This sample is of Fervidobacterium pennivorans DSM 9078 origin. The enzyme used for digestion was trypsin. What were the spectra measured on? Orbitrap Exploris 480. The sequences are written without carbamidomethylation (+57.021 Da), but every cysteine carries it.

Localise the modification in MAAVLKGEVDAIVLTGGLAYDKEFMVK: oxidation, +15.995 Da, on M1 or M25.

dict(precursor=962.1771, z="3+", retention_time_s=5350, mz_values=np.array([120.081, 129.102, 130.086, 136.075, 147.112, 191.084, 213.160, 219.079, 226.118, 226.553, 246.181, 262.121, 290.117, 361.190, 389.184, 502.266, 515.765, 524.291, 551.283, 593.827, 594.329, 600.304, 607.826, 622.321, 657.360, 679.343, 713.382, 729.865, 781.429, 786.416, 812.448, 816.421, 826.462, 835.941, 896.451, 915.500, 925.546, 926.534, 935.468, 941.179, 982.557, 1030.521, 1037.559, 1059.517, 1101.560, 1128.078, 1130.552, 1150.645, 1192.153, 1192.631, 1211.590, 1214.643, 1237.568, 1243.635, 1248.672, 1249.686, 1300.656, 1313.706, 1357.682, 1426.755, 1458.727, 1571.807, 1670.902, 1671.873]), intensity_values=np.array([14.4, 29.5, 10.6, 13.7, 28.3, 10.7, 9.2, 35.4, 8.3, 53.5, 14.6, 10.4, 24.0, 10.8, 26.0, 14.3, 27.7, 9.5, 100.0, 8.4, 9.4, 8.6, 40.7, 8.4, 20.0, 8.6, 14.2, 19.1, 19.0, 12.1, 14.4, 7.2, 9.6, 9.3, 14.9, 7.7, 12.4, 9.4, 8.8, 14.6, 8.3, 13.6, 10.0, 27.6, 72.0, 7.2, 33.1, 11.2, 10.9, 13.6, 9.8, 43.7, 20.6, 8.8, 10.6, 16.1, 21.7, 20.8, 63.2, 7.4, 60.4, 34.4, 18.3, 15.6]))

A modification at M1 accounts for b11++ at 551.283, b11 at 1101.560 and y12 at 1357.682, whereas one at M25 does not. Site: M1. Peptide: M[+15.9949]AAVLKGEVDAIVLTGGLAYDKEFMVK.

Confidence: almost certain
Peaks accounted for:
  120.081 immonium F
  129.102 y1-H2O
  130.086 y1-NH3
  136.075 immonium Y
  147.112 y1
  191.084 a2
  213.160 int. VL
  219.079 b2
  226.118 b3-CH4SO
  246.181 y2
  262.121 a3
  290.117 b3
  361.190 a4
  389.184 b4
  502.266 b5
  515.765 b10++
  524.291 y4
  551.283 b11++
  607.826 b12++
  622.321 y10++
  657.360 b13++
  679.343 y12++
  729.865 y13++
  781.429 y6
  786.416 y14++
  812.448 b17-H2O++
  816.421 b8
  835.941 y15++
  896.451 y7
  915.500 b9
  1030.521 b10
  1037.559 b11-CH4SO
  1059.517 y8
  1101.560 b11
  1128.078 y21++
  1130.552 y9
  1150.645 b12-CH4SO
  1214.643 b12
  1243.635 y10
  1248.672 y23++
  1300.656 y11
  1313.706 b13
  1357.682 y12
  1458.727 y13
  1571.807 y14